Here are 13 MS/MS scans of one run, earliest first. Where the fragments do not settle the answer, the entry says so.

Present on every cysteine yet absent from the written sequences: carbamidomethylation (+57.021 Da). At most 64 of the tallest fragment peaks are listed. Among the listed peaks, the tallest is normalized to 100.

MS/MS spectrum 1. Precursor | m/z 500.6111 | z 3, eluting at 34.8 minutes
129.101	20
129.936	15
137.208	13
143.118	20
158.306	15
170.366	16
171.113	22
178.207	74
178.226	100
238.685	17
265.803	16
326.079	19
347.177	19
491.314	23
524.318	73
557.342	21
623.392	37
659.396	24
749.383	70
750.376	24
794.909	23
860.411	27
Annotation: y1-18 = 129.10, b6 = 524.32, b7 = 623.39, y6 = 749.38, y7-17 = 860.41
First choice: KGPGLAVQSGDK(+114.04)TK (0.55)

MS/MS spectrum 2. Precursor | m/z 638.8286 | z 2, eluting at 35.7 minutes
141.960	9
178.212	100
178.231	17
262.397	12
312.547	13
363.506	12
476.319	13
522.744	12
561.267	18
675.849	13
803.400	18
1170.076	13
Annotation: y5 = 561.27, y6 = 803.40
First choice: SSSVLK(+114.04)PDSSR (0.60)

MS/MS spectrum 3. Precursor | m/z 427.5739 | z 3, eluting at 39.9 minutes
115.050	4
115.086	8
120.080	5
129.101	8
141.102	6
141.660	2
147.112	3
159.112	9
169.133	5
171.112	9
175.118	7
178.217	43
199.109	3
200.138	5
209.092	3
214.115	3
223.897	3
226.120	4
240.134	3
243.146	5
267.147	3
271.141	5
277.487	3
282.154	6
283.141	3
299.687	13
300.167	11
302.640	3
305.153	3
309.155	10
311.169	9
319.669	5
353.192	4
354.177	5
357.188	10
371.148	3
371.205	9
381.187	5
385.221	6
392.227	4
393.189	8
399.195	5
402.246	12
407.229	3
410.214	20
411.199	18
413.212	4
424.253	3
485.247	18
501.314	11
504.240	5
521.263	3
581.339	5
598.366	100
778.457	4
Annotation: y1 = 175.12, b4-17^2 = 283.14, y5^2 = 299.69, int. PVN = 311.17, b2 = 357.19, y3-17 = 385.22, y3 = 402.25, int. PVNI = 424.25, b3 = 485.25, y4 = 501.31, y5-17 = 581.34, y5 = 598.37, y7-18 = 778.46
First choice: NK(+114.04)QPTPVNIR (0.99)
Modified residues: a diglycine remnant of ubiquitin on K2
Chemical formula: C54H93N19O17
Monoisotopic mass: 1279.6997 Da
Mass error: +0.1 ppm
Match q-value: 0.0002
Protein match: Chromatin target of PRMT1 protein (CHTOP, Q9Y3Y2)

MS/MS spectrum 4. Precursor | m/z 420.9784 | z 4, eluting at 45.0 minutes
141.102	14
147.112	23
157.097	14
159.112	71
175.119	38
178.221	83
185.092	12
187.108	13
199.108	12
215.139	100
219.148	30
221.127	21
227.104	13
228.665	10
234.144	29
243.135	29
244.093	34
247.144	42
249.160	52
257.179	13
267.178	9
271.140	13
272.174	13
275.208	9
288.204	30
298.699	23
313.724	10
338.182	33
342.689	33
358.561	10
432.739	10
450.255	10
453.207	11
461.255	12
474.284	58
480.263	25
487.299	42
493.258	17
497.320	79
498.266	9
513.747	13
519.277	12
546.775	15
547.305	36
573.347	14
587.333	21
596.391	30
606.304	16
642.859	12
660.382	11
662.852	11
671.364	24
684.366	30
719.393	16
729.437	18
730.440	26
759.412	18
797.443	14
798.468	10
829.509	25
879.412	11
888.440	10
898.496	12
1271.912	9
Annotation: y1 = 147.11, a2 = 215.14, y2 = 234.14, b2 = 243.14, y6^2 = 342.69, y12^3 = 480.26, y5 = 547.31, y11-17^2 = 662.85, y11^2 = 671.36, y6 = 684.37, y7 = 797.44, y8 = 898.50
First choice: LEPSNK(+114.04)TIHAELSK (0.99)
Modified residues: a diglycine remnant of ubiquitin on K6
Chemical formula: C72H121N21O25
Monoisotopic mass: 1679.8842 Da
Mass error: +0.1 ppm
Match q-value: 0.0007
Protein match: Peptidyl-prolyl cis-trans isomerase FKBP8 (FKBP8, Q14318)

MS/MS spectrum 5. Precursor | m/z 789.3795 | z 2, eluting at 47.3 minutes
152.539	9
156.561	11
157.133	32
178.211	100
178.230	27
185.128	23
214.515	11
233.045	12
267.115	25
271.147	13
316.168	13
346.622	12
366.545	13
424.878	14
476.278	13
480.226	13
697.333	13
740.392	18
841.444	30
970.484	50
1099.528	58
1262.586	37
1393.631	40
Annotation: a2 = 157.13, b2 = 185.13, b3 = 316.17, y3 = 476.28, y5 = 740.39, y6 = 841.44, y7 = 970.48, y8 = 1099.53, y9 = 1262.59, y10 = 1393.63
First choice: AIMYEETTYSK(+114.04)K (0.85); AIMYEETTYSKK(+114.04) (0.15)
These differ only in where the modification sits.
Modified residues: a diglycine remnant of ubiquitin on K11
Chemical formula: C69H108N16O24S
Monoisotopic mass: 1576.7443 Da
Mass error: +0.1 ppm
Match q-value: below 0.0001
Protein match: DNA mismatch repair protein Msh6 (MSH6, P52701)

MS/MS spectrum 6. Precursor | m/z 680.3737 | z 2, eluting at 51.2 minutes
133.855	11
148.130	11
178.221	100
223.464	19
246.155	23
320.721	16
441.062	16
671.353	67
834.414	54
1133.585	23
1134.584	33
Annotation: y2 = 246.16, y6 = 671.35, y7 = 834.41, y9 = 1133.59
First choice: LLGK(+114.04)YPNVDAR (0.90)
Modified residues: a diglycine remnant of ubiquitin on K4
Chemical formula: C60H98N18O18
Monoisotopic mass: 1358.7306 Da
Mass error: +1.6 ppm
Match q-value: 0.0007
Protein match: Ceramide glucosyltransferase (UGCG, Q16739)

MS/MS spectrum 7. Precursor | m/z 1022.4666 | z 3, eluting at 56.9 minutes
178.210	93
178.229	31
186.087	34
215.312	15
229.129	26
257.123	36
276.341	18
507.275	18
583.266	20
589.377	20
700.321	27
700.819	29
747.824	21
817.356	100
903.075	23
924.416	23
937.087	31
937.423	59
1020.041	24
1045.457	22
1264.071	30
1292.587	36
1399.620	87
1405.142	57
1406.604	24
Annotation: b3 = 186.09, a4 = 229.13, b4 = 257.12, y12^2 = 700.32, y12^2 M+1 = 700.82, y7 = 817.36, y9 = 1045.46, y12 = 1399.62, y25^2 = 1405.14, b16-18 = 1406.60
First choice: GGAAPEGPNEAEVTSGK(+114.04)PEQEVPDAEEEK (0.60)

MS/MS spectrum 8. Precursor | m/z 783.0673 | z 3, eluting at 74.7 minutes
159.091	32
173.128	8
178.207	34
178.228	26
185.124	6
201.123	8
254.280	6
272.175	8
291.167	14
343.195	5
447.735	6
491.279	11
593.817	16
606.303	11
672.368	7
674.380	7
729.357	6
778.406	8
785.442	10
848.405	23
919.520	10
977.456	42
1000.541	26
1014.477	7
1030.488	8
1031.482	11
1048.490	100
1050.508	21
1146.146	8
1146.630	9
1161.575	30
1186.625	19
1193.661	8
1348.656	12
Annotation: W immonium = 159.09, a2 = 173.13, b2 = 201.12, y3 = 291.17, y5 = 491.28, b9^2 = 593.82, y6 = 606.30, b5 = 672.37, y13-18^2 = 729.36, b6 = 785.44, y8 = 848.41, y9 = 977.46, b8 = 1000.54, y10-18 = 1030.49, y10-17 = 1031.48, y10 = 1048.49, y11 = 1161.58, b9 = 1186.63
First choice: ISQK(+114.04)TLSQWIAENQDSLGSK (0.99)
Modified residues: a diglycine remnant of ubiquitin on K4
Chemical formula: C100H163N29O36
Monoisotopic mass: 2346.1816 Da
Mass error: -0.6 ppm
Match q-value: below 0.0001
Protein match: Mannose-6-phosphate isomerase (MPI, P34949)

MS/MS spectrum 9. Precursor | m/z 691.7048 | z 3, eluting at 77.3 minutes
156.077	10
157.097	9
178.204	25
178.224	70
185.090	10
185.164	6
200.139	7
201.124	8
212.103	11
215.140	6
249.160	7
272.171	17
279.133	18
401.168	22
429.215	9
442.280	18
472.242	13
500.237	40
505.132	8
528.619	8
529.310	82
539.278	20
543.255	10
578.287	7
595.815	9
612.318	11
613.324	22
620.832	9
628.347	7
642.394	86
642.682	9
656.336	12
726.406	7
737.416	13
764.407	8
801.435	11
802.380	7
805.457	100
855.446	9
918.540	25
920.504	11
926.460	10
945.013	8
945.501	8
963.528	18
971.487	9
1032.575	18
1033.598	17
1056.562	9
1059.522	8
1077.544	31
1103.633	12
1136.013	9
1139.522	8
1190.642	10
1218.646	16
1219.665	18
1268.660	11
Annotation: b6^2 = 429.22, b9^2 = 578.29, y12^2 = 737.42, y13^2 = 801.44, y7 = 918.54, y15-18^2 = 963.53, y8 = 1032.58
First choice: ERWQRTPSNELYKPLR (0.90)
Modified residues: none
Chemical formula: C92H145N29O26
Monoisotopic mass: 2072.0916 Da
Mass error: +0.5 ppm
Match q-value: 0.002
Protein match: Programmed cell death 6-interacting protein (PDCD6IP, Q8WUM4)

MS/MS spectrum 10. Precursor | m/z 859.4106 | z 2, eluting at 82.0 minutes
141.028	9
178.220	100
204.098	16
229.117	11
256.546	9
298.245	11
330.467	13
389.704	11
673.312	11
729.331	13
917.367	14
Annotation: y2 = 204.10, b2 = 229.12, b6 = 673.31, b8 = 917.37
First choice: LDTDDLDEIEK(+114.04)IAN (0.90)
Modified residues: a diglycine remnant of ubiquitin on K11
Chemical formula: C71H116N18O31
Monoisotopic mass: 1716.8054 Da
Mass error: +0.7 ppm
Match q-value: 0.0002

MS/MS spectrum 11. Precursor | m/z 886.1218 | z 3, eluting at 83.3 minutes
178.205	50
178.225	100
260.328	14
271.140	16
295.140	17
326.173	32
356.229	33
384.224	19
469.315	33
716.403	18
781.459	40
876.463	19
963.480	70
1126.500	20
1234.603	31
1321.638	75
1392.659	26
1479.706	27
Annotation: int. PLD = 326.17, b2 = 356.23, b3 = 469.32, b6 = 781.46, y7 = 876.46, y8 = 963.48, y11 = 1234.60, y12 = 1321.64, y13 = 1392.66, y14 = 1479.71
First choice: LK(+114.04)IPSQPLDASASGDVSCVDEILK (0.90)
Modified residues: a diglycine remnant of ubiquitin on K2
Chemical formula: C113H190N30O41S
Monoisotopic mass: 2655.3425 Da
Mass error: +0.4 ppm
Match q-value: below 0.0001
Protein match: AF4/FMR2 family member 4 (AFF4, Q9UHB7)

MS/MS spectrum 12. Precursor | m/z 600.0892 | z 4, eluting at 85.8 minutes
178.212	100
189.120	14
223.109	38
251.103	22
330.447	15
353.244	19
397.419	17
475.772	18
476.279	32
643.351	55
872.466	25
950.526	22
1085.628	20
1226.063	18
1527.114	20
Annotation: a2 = 223.11, b2 = 251.10, y7^2 = 475.77, y4 = 643.35, y7 = 950.53
First choice: SYLLVYYPHIVVPPLPEK(+114.04)R (0.60)

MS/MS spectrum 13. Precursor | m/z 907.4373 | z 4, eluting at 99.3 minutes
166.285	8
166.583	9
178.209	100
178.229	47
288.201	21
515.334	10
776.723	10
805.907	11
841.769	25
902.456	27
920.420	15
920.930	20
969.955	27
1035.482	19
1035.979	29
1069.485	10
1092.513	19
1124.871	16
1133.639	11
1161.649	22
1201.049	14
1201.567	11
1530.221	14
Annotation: y2 = 288.20, y8 = 902.46, y16^2 = 920.42, y17^2 = 969.96, y18^2 = 1035.48, y18^2 M+1 = 1035.98, y26^2 = 1530.22
First choice: AANPVDFLSK(+114.04)ASEIMVDDEELAQHPATTEDIR (0.60)

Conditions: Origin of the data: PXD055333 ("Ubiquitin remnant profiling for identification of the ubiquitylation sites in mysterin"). The sample was prepared from Homo sapiens. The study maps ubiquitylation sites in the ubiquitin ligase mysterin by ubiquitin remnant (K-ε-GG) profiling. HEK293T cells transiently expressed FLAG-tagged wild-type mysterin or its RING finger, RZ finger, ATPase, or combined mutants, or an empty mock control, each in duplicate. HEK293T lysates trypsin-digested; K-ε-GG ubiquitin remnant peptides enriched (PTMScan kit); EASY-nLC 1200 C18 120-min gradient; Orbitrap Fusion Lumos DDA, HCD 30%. Conditions of this sample: strain: HEK293T; material: cells; extract: K-ε-GG ubiquitin remnant peptide enrichment. The protease used was trypsin. The measurements used Orbitrap Fusion Lumos as the mass spectrometer and HCD for fragmentation.